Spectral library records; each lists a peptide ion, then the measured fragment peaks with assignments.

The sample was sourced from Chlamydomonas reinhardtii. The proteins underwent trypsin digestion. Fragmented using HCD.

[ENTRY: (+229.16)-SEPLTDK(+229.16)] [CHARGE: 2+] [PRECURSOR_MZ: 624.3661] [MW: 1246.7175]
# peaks
112.087 8
136.075 11
149.045 6
157.060 5
167.055 16
173.149 5
175.119 20
175.156 3
221.083 11
225.042 30
230.170 52 tag ion
239.094 43
248.180 6
256.128 17
273.212 5
285.694 8
289.206 9 a1
292.058 14
295.103 7
299.061 18
317.201 17 b1
345.197 10
358.176 9
376.274 100 y1
391.128 9
418.248 21 a2
446.244 33 b2
473.327 43
491.302 6 y2
560.281 37
570.380 69
592.348 11 y3
615.362 6 parent-H2O^2
656.382 8 b4
802.484 35 y5
872.453 14 b6
1018.562 6
1089.602 8
1090.595 17
1092.607 13
END
Confidence: 99%

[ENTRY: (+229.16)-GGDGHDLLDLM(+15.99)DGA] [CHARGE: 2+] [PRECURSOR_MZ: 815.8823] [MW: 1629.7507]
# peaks
110.071 6 immonium H
175.118 2
180.101 5
201.122 3 DL-CO internal
229.117 4 DL internal
230.169 7 tag ion
261.126 2 LM(+15.99) internal
263.068 7 M(+15.99)D internal
272.087 2
312.154 2
313.165 7
320.089 2 M(+15.99)DG internal
327.162 10
342.200 3 DLL internal
348.683 7
375.670 4
376.152 3 DLM(+15.99) internal
376.274 3
384.174 2
384.675 100
409.137 3 y4
418.215 2
427.220 11
432.212 2 b7-H2O^2
441.217 35 b7^2
459.238 16 b3
474.756 3
497.758 7 b8^2
516.259 8 b4
546.267 7 b9-H2O^2
555.272 58 b9^2
611.813 2 b10^2
625.323 5 a5
653.317 7 b5
768.343 29 b6
853.433 2 a7
881.427 10 b7
966.518 2 a8
994.510 4 b8
1109.538 12 b9
END
Confidence: 99%